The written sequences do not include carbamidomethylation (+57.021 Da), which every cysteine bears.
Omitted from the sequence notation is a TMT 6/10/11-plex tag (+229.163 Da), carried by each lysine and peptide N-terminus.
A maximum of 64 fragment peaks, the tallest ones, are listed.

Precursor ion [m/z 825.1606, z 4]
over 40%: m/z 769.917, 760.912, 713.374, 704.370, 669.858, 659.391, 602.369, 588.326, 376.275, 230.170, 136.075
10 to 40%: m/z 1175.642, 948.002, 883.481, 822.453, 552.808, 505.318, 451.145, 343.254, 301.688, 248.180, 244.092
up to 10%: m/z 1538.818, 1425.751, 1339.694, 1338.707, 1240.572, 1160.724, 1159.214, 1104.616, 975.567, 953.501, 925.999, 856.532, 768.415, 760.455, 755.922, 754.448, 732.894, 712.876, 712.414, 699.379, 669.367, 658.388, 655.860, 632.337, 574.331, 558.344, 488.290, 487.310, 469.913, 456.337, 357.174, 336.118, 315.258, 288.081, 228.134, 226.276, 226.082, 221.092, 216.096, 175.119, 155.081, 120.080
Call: KCVEEAYSLLNEYGDDMYGPEK
How sure: confident, 99%
Formula: C137[13C]12H228N29[15N]3O47S2 | Monoisotopic mass: 3296.6190 Da | Backbone bonds with an ion: 15 of 21 | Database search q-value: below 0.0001 | Observed mass: 3296.613 Da | Order taken from the database: K1-E4, L10-N11, G14-D16
What each peak is: 659.391: y4; 713.374: b8^2+; 136.075: imm. Y; 704.370: b8-H2O^2+; 230.170: intact tag; 602.369: y3; 769.917: b9^2+; 760.912: b9-H2O^2+; 669.858: b7^2+; 376.275: y1; 588.326: b6^2+; 822.453: y5; 301.688: y3^2+; 552.808: b5^2+; 883.481: b11^2+; 505.318: y2; 948.002: b12^2+; 244.092: internal NE; 451.145: internal YGDD; 1175.642: b6; 288.081: internal GDD; 488.290: b4^2+; 226.082: internal NE-H2O; 1338.707: b7; 1104.616: b5; 228.134: internal LN; 1425.751: b8; 487.310: y2-H2O; 953.501: y6; 336.118: internal YGD; 221.092: internal YG; 1538.818: b9; 155.081: internal GP; 1240.572: y9; 216.096: internal NE-CO; 357.174: internal LNE; 975.567: b4

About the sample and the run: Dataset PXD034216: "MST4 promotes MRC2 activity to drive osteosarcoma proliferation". The sample was taken from Homo sapiens. Experimental condition: strain: SaOS-2; material: osteosarcoma cells; tmt mix: MST4 overexpression and empty vector control, three replicates each. Digested with trypsin. Peptides were fragmented with HCD and the spectra were recorded on Orbitrap Fusion.